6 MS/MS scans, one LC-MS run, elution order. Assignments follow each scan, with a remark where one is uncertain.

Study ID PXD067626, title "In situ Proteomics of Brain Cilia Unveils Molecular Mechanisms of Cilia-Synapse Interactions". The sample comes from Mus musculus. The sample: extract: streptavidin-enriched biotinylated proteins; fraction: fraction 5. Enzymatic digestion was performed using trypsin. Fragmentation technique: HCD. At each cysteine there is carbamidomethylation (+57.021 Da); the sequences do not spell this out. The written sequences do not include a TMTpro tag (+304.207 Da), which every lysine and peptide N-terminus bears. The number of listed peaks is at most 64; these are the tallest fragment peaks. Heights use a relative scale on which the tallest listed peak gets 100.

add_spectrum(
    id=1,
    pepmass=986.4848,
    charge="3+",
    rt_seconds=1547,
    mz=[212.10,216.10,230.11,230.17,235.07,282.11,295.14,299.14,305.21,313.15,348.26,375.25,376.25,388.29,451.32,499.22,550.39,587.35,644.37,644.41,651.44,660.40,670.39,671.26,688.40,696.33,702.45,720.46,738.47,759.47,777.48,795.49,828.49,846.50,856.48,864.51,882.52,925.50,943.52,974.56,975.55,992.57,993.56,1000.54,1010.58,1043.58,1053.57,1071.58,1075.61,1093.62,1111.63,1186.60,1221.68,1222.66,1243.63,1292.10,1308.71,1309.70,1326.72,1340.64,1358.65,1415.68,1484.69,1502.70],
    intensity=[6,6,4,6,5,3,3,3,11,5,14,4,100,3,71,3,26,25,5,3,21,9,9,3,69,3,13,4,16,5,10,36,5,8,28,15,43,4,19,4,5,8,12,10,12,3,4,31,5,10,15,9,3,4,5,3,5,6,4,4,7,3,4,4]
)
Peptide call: APNTPASGAN[-17.0265]GDGSM[+15.9949]SQTQSGSTVK (confidence 0.70)
Peak identities: 451.32 y1; 550.39 y2; 651.44 y3; 738.47 y4; 795.49 y5; 882.52 y6; 1010.58 y7; 1111.63 y8; 1326.72 y10; 376.25 b1; 587.35 b3; 688.40 b4; 856.48 b6; 943.52 b7; 1000.54 b8; 1071.58 b9; 1340.64 b12; 1484.69 b14; 720.46 y4-H2O; 777.48 y5-H2O; 864.51 y6-H2O; 992.57 y7-H2O; 993.56 y7-NH3; 1093.62 y8-H2O; 1221.68 y9-H2O; 1222.66 y9-NH3; 1308.71 y10-H2O; 1309.70 y10-NH3; 670.39 b4-H2O; 925.50 b7-H2O; 1053.57 b9-H2O; 348.26 a1; 660.40 a4; 828.49 a6; 1043.58 a9; 212.10 int(PN); 216.10 int(NT); 230.11 int(QT); 235.07 int(SM[+15.9949]); 295.14 int(PNT-H2O); 313.15 int(PNT); 305.21 tag ion

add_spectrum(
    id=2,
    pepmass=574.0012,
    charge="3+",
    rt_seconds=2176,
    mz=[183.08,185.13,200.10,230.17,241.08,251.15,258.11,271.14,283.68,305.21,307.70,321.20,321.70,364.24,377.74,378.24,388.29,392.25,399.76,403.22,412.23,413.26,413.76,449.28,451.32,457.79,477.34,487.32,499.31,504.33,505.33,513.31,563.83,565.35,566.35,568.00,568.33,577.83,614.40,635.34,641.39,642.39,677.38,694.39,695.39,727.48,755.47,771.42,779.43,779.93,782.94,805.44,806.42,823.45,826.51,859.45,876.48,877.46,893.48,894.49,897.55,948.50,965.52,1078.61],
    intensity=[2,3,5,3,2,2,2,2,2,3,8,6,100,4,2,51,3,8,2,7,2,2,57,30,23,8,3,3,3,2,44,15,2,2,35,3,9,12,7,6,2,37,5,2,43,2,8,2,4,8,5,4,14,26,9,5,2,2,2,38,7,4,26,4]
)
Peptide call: SLHLAAQEDK (confidence 0.99)
Intensity explained: 89%; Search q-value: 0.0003; Source protein: Ankyrin-2 (Ank2, Q8C8R3); Peptide ends: one end was not made by the enzyme; Order not shown by the fragments: none
Peak identities: 451.32 y1; 566.35 y2; 283.68 y2 2+; 695.39 y3; 823.45 y4; 412.23 y4 2+; 894.49 y5; 965.52 y6; 1078.61 y7; 392.25 b1; 505.33 b2; 642.39 b3; 321.70 b3 2+; 755.47 b4; 378.24 b4 2+; 826.51 b5; 413.76 b5 2+; 897.55 b6; 449.28 b6 2+; 513.31 b7 2+; 577.83 b8 2+; 635.34 b9 2+; 677.38 y3-H2O; 805.44 y4-H2O; 806.42 y4-NH3; 403.22 y4-H2O 2+; 876.48 y5-H2O; 877.46 y5-NH3; 948.50 y6-NH3; 487.32 b2-H2O; 477.34 a2; 614.40 a3; 727.48 a4; 568.00 precursor-H2O 3+; 568.33 precursor-NH3 3+; 185.13 int(LA); 200.10 int(AQ); 251.15 int(LH); 258.11 int(QE); 271.14 int(AAQ); 305.21 tag ion

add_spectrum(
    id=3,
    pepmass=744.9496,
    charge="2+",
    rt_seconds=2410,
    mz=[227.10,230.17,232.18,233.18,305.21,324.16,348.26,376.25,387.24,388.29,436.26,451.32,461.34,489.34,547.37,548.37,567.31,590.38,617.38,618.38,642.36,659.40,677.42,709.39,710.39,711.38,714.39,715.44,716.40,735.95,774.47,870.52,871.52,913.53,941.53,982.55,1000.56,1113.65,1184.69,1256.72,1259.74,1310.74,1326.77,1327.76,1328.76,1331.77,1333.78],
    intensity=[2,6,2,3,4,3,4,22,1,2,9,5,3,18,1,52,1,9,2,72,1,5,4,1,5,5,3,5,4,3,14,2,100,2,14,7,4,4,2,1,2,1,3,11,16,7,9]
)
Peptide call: ALEPPEPK (confidence 0.99)
Intensity explained: 80%; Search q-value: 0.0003; Source protein: Cell division control protein 42 homolog (Cdc42, P60766); Peptide ends: one end was not made by the enzyme; Order not shown by the fragments: none
Peak identities: 451.32 y1; 548.37 y2; 677.42 y3; 774.47 y4; 871.52 y5; 436.26 y5 2+; 1000.56 y6; 1113.65 y7; 376.25 b1; 489.34 b2; 618.38 b3; 715.44 b4; 941.53 b6; 659.40 y3-H2O; 982.55 y6-H2O; 348.26 a1; 461.34 a2; 590.38 a3; 913.53 a6; 735.95 precursor-H2O 2+; 227.10 int(EP); 324.16 int(EPP); 305.21 tag ion

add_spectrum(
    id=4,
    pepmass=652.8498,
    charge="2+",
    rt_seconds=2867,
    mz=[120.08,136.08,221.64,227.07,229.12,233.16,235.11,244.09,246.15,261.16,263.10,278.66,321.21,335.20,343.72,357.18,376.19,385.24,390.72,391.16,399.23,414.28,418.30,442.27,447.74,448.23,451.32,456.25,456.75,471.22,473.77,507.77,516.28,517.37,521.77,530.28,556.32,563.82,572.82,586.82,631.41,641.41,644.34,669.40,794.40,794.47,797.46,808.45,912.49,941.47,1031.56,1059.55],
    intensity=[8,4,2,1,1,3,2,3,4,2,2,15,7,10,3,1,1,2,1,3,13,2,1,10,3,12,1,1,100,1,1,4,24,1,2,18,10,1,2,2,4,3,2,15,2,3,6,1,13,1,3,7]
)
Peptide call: HNLQDFIN (confidence 0.99)
Intensity explained: 73%; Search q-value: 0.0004; Source protein: Microtubule-associated protein 1B (Map1b, P14873); Peptide ends: one end was not made by the enzyme; Order not shown by the fragments: none
Peak identities: 246.15 y2; 442.27 b1; 556.32 b2; 669.40 b3; 797.46 b4; 399.23 b4 2+; 912.49 b5; 456.75 b5 2+; 1059.55 b6; 530.28 b6 2+; 586.82 b7 2+; 229.12 y2-NH3; 376.19 y3-NH3; 390.72 b4-NH3 2+; 447.74 b5-H2O 2+; 448.23 b5-NH3 2+; 521.77 b6-NH3 2+; 414.28 a1; 641.41 a3; 1031.56 a6; 644.34 precursor-NH3 2+; 233.16 int(FI-CO); 235.11 int(DF-CO); 244.09 int(QD); 261.16 int(FI); 263.10 int(DF); 357.18 int(LQD); 391.16 int(QDF); 471.22 int(NLQD); 120.08 imm(F)

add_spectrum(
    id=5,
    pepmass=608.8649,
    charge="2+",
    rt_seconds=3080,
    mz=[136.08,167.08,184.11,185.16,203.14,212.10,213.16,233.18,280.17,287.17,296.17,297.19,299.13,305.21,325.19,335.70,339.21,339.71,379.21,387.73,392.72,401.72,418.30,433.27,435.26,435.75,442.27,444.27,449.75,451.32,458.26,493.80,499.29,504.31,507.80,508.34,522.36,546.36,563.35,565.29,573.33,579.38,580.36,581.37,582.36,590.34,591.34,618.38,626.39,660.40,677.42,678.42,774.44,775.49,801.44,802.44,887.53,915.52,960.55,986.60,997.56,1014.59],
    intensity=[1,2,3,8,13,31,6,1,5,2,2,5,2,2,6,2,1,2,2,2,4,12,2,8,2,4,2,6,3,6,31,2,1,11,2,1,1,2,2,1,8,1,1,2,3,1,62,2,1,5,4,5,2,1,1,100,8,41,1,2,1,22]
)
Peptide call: QASPNIVIA (confidence 0.99)
Intensity explained: 71%; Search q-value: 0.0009; Peptide ends: one end was not made by the enzyme; Order not shown by the fragments: P4-N5, I8-A9
Peak identities: 203.14 y2; 433.27 b1; 504.31 b2; 591.34 b3; 802.44 b5; 915.52 b6; 1014.59 b7; 573.33 b3-H2O; 997.56 b7-NH3; 563.35 a3; 774.44 a5; 887.53 a6; 986.60 a7; 184.11 int(PN-CO); 185.16 int(IV-CO); 212.10 int(PN); 213.16 int(IV); 299.13 int(SPN); 325.19 int(PNI); 305.21 tag ion

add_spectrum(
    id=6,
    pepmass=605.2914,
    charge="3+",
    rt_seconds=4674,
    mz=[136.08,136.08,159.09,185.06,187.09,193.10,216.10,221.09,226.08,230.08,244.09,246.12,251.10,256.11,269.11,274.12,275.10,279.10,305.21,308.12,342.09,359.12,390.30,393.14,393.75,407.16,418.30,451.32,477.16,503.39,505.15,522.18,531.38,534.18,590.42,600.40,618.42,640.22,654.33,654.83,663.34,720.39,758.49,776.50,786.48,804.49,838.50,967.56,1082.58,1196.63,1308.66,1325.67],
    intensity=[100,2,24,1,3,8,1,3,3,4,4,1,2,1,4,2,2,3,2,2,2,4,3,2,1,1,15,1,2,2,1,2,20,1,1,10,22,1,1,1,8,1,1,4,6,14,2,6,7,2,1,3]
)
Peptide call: LISWYDNEYGYS (confidence 0.99)
Intensity explained: 90%; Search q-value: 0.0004; Peptide ends: one end was not made by the enzyme; Order not shown by the fragments: Y9-G10, Y11-S12
Peak identities: 269.11 y2; 418.30 b1; 531.38 b2; 618.42 b3; 804.49 b4; 967.56 b5; 1082.58 b6; 1196.63 b7; 1325.67 b8; 251.10 y2-H2O; 308.12 y3-H2O; 600.40 b3-H2O; 786.48 b4-H2O; 1308.66 b8-NH3; 390.30 a1; 503.39 a2; 590.42 a3; 776.50 a4; 193.10 int(YG-CO); 216.10 int(NE-CO); 221.09 int(YG); 226.08 int(NE-H2O); 230.08 int(DN); 244.09 int(NE); 246.12 int(SW-CO); 256.11 int(SW-H2O); 274.12 int(SW); 279.10 int(YD); 359.12 int(DNE); 393.14 int(YDN); 407.16 int(NEY); 522.18 int(YDNE); 136.08 imm(Y); 159.09 imm(W); 305.21 tag ion